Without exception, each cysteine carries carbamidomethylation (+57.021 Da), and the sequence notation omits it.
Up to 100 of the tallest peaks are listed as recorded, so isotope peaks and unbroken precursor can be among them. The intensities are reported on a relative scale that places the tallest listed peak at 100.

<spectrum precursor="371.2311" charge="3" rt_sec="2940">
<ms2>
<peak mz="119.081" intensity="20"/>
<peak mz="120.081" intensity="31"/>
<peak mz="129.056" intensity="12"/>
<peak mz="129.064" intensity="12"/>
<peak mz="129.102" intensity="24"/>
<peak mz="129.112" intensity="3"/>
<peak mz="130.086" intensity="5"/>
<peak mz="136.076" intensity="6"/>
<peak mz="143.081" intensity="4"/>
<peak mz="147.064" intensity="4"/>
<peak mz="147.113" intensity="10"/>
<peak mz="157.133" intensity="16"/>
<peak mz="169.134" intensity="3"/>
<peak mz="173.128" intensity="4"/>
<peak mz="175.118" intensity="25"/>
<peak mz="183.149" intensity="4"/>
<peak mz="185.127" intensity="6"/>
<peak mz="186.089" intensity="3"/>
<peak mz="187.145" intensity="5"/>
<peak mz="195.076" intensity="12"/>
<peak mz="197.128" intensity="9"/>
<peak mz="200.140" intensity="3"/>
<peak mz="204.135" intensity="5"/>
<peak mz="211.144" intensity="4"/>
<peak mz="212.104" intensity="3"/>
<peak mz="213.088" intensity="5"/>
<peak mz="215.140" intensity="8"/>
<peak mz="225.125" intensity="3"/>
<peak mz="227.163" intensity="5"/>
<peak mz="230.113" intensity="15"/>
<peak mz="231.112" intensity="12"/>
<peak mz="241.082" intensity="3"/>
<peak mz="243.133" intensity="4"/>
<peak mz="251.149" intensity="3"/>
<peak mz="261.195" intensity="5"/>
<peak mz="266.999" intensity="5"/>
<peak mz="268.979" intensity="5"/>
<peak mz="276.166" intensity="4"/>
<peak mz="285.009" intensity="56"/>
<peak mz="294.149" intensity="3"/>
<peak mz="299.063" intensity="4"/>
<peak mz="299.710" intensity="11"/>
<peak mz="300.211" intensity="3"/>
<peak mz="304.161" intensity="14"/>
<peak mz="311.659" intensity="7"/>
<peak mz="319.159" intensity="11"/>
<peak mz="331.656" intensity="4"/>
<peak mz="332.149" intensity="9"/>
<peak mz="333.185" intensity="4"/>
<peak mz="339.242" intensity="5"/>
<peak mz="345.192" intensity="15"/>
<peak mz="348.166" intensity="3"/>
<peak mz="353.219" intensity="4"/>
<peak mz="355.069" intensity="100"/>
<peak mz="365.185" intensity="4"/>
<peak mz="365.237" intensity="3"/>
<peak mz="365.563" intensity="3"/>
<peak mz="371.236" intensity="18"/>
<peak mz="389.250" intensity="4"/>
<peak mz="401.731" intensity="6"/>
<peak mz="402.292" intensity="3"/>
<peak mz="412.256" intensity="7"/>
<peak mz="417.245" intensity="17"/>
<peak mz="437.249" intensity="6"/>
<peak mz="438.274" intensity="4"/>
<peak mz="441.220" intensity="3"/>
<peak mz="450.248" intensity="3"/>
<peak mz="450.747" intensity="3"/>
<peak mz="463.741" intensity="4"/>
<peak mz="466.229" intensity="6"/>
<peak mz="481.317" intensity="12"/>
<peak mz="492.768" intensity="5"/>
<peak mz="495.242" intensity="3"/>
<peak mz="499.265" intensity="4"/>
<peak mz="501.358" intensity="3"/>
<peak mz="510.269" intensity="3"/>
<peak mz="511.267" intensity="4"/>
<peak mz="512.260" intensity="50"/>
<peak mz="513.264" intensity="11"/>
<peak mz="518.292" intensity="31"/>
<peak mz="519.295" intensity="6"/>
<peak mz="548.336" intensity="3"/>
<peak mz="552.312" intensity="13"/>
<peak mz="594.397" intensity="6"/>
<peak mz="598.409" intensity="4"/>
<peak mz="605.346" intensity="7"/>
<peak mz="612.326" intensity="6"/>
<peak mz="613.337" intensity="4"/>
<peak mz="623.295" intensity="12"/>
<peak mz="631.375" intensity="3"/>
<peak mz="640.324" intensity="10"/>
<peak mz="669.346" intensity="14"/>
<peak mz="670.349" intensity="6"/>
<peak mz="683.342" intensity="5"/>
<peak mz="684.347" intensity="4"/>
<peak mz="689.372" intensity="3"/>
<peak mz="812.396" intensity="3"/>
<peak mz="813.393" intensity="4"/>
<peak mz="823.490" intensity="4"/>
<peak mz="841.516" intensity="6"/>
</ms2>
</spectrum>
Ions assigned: 129.112 = imm R, 143.081 = b2+, 175.118 = y1+, 304.161 = y2+, 365.563 = precursor-NH3+++, 412.256 = y7-H2O++, 417.245 = y3+, 481.317 = b5+, 518.292 = y4+, 519.295 = y4+ isotope, 594.397 = b6+, 631.375 = y5+, 823.490 = y7-H2O+, 841.516 = y7+
Rank 1: AAKPLLTLER (prob. 99%)
Modified residues: none
Molecular formula: C50H90N14O14
Monoisotopic mass: 1110.6761 Da
Backbone bonds with an ion: 7 of 9
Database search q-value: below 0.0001
From protein: Ribosome quality control complex subunit NEMF (LOC100771080, A0A8C2MHG6)
Observed mass: 1110.671 Da
Order not shown by the fragments: P4-L5

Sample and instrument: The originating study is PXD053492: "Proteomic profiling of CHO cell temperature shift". Species of origin: Cricetulus griseus. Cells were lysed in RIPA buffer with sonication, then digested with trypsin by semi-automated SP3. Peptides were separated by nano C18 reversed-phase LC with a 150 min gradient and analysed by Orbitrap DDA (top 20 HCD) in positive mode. Experimental condition: strain: CHO-K1 (monoclonal antibody producing); material: cells; medium: SFM-II; treatment: 37 °C (no shift). Digestion enzyme: trypsin. Spectra from Orbitrap Eclipse, fragmentation method HCD.